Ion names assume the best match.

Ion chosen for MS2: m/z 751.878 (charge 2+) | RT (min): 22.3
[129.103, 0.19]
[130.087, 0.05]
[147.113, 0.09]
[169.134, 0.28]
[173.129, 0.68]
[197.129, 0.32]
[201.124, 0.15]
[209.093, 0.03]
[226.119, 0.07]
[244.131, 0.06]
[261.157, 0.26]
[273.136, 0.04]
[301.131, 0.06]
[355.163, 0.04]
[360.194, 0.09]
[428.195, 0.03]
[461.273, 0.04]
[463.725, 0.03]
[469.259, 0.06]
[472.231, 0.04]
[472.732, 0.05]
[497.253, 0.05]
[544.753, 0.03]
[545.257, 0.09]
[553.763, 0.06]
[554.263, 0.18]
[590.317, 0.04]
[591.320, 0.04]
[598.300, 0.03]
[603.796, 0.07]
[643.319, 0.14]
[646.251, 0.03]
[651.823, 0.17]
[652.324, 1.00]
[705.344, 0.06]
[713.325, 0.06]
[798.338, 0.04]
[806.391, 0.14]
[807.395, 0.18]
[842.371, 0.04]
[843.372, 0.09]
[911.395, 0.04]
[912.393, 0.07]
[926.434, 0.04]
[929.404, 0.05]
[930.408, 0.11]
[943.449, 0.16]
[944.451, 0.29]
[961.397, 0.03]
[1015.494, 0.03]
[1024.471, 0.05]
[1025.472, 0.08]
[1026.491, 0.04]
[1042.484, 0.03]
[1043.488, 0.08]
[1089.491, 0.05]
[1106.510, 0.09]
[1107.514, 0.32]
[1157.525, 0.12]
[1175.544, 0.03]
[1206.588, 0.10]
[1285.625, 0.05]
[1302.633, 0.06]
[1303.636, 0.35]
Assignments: 129.10 (y1-H2O); 130.09 (y1-NH3); 147.11 (y1); 173.13 (a2); 201.12 (b2); 244.13 (y2-NH3); 261.16 (y2); 360.19 (internal PVY); 461.27 (y4); 472.23 (y8++); 497.25 (internal PVYH); 544.75 (y9-H2O++); 553.76 (y9++); 590.32 (y5); 598.30 (internal PVYHT); 651.82 (y11++); 705.34 (y6); 713.33 (internal PVYHTD); 806.39 (y7); 926.43 (y8-NH3); 943.45 (y8); 1024.47 (b9-H2O); 1042.48 (b9); 1089.49 (y9-NH3); 1106.51 (y9); 1302.63 (y11)
Best candidate: TVPVYHTDESINK (prob. 99%)
Formula: C66H103N17O23; Calculated monoisotopic mass: 1501.7413 Da; Matched intensity: 37%; Backbone bonds with an ion: 9 of 12; From protein: Protein ref(2)P (ref(2)P, P14199); Measured neutral mass: 1501.741 Da; Order taken from the database: T1-V2, P3-V4, S10-I11

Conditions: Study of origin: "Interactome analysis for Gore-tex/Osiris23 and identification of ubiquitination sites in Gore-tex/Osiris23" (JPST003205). Organism(s): Drosophila melanogaster. Sample conditions: strain: Schneider 2 (S2) cells; material: cultured cells; medium: Sf-900II serum-free medium. Cleaved with trypsin.